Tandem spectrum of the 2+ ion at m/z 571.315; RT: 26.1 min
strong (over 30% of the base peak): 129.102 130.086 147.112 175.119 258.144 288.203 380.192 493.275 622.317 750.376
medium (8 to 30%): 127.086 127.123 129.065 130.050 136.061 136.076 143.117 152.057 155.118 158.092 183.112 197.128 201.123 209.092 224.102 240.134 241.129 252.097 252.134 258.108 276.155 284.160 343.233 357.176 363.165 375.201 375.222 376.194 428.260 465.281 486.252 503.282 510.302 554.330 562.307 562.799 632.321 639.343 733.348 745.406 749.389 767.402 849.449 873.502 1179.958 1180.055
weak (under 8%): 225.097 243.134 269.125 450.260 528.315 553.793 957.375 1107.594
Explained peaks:
147.112  y1 +K
276.155  y2 +E
375.222  y3 +V
503.282  y4 +Q
632.321  y5 +E
745.406  y6 +L
873.502  y7 +K
269.125  b2 +[+26.0157]-QN
510.302  b4 +KL
639.343  b5 +E
767.402  b6 +Q
129.102  y1-H2O
130.086  y1-NH3
258.144  y2-H2O
486.252  y4-NH3
252.097  b2-NH3
380.192  b3-NH3
493.275  b4-NH3
622.317  b5-NH3
749.389  b6-H2O
750.376  b6-NH3
375.201  b6-H2O²⁺
849.449  b7-NH3
127.086  a1
241.129  a2
562.307  precursor-H2O²⁺
562.799  precursor-NH3²⁺
243.134  internal LE
258.108  internal EQ
357.176  internal EQV
Call: [+26.0157]-QNKLEQVEK
Probability correct: 25%
Could also be: none in contention

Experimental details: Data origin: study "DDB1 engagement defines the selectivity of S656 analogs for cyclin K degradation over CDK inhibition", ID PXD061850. The material is from Homo sapiens. The sample: strain: OCI-AML5; material: cells. Proteolysis was carried out with trypsin. These are HCD spectra acquired on Q Exactive HF.